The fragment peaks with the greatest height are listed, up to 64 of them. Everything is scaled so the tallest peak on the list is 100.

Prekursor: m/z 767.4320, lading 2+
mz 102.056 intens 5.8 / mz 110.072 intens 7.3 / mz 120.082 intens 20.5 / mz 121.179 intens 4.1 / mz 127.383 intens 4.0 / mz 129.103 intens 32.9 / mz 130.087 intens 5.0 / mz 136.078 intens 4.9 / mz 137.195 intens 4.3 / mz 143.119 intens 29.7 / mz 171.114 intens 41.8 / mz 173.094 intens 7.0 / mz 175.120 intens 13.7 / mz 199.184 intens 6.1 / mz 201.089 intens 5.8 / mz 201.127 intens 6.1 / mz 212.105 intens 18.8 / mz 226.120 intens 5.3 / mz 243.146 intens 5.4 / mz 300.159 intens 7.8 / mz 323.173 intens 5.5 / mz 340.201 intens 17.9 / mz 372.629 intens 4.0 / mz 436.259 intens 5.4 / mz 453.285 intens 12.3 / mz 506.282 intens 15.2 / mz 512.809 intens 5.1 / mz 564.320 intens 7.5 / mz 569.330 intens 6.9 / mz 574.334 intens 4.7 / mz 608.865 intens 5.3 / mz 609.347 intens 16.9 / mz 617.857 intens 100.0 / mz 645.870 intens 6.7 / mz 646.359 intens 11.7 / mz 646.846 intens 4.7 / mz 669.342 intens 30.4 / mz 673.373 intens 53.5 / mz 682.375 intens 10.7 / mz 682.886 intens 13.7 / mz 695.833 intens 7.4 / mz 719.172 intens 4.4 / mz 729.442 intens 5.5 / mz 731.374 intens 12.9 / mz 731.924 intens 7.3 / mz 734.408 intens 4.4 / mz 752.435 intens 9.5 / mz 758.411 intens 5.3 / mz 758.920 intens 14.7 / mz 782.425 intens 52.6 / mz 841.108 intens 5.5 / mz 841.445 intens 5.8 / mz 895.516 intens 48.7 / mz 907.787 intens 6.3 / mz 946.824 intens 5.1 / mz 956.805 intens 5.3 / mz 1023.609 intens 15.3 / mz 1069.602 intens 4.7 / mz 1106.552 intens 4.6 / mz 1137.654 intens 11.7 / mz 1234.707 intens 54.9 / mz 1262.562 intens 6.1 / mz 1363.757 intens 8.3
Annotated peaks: 175.120 -> y1 +R | 506.282 -> y4 +SMI | 669.342 -> y5 +Y | 782.425 -> y6 +I | 895.516 -> y7 +I | 1023.609 -> y8 +K | 1137.654 -> y9 +N | 569.330 -> y9^2 | 1234.707 -> y10 +P | 617.857 -> y10^2 | 1363.757 -> y11 +E | 682.375 -> y11^2 | 171.114 -> b2 +AV | 300.159 -> b3 +E | 752.435 -> b7 | 609.347 -> y10-NH3^2 | 673.373 -> y11-H2O^2 | 143.119 -> a2 | 758.920 -> parent-NH3^2 | 212.105 -> int PN | 243.146 -> int NK | 340.201 -> int PNK | 453.285 -> int PNKI | 102.056 -> immonium E | 136.078 -> immonium Y
Candidate peptides:
#1 AVEPNKIIYSMIR (0.99)
Molecular formula: C69H116N18O19S | Precursor mass error: +7.1 ppm | Intensity explained: 69% | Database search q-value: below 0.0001 | Neutral mass: 1532.849 Da | Order taken from the database: A1-V2, S10-I12

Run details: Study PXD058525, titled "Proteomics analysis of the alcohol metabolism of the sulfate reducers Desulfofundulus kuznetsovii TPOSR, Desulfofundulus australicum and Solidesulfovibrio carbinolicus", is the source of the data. Sample details: material: cells; genotype: wild type; treatment: electron donor: ethanol; dose: 20 mM; medium: sulfate basal medium with cobalt and vitamin B12; time: mid-exponential phase. The proteins had been digested by trypsin. Mass spectrometer Orbitrap Exploris 480, fragmentation HCD.